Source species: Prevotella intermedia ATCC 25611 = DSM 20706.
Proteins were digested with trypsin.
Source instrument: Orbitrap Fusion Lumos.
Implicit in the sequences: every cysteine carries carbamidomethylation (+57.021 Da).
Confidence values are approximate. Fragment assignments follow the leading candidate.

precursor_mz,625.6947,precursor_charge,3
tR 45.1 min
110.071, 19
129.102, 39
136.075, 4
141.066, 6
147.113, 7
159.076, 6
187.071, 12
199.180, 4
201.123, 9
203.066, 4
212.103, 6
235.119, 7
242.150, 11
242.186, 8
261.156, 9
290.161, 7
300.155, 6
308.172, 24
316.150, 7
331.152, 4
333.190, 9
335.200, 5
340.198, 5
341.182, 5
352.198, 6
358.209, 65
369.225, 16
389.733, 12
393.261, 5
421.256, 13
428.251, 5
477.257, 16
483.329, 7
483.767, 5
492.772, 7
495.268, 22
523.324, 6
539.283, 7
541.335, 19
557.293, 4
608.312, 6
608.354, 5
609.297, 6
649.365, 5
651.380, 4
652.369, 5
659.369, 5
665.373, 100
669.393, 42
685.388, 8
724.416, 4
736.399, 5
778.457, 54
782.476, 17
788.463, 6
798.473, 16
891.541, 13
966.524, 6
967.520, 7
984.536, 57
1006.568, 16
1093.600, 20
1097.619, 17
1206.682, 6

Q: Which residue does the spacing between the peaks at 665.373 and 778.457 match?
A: Gap of 113.084 observed, consistent with residue mass 113.084 for leucine or isoleucine (L/I).

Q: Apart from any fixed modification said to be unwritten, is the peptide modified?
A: The answer is no.

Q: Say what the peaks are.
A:
| m/z | ion |
|---|---|
| 665.373 | y6 |
| 358.209 | y3 |
| 984.536 | b9 |
| 778.457 | y7 |
| 669.393 | b6 |
| 129.102 | y1-H2O |
| 308.172 | int(GIH) |
| 495.268 | y4 |
| 1093.600 | y10 |
| 541.335 | b5 |
| 110.071 | immonium H |
| 782.476 | b7 |
| 1097.619 | b10 |
| 477.257 | y4-H2O |
| 1006.568 | y9 |
| 891.541 | y8 |
| 421.256 | int(LGIH) |
| 187.071 | b2 |
| 389.733 | y7 2+ |
| 242.150 | int(IQ) |
| 261.156 | y2 |
| 201.123 | int(IS) |
| 333.190 | y6 2+ |
| 242.186 | int(IK) |
| 316.150 | int(ISD) |
| 492.772 | b9 2+ |
| 235.119 | int(HP) |
| 483.329 | int(IKIQ) |
| 967.520 | b9-H2O isotope |
| 147.113 | y1 |
| 523.324 | b5-H2O |
| 1206.682 | y11 |
| 300.155 | b3 |
| 966.524 | b9-H2O |
| 159.076 | a2 |
| 212.103 | int(PN) |
| 788.463 | y14 2+ |
| 428.251 | b4 |
| 340.198 | y3-H2O |
| 341.182 | y3-NH3 |
| 608.354 | y5 |
| 652.369 | b6-NH3 |
| 335.200 | b6 2+ |
| 483.767 | b9-H2O 2+ |
| 724.416 | y13 2+ |
| 203.066 | int(SD) |
| 651.380 | b6-H2O |

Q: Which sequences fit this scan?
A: ADIKIQISDLLGIHPNK - firm

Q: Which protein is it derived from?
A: Xaa-Pro aminopeptidase (PI172_1019, A0AAD1BK70), residues 136 to 152 (shared; other genes: 7).

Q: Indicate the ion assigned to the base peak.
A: The peak at m/z 665.373 is the ion y6, which here means the last 6 residues (GIHPNK), charge 1+.

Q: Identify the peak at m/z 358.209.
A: The ion y3 accounts for m/z 358.209: the last 3 residues (PNK), charge 1+.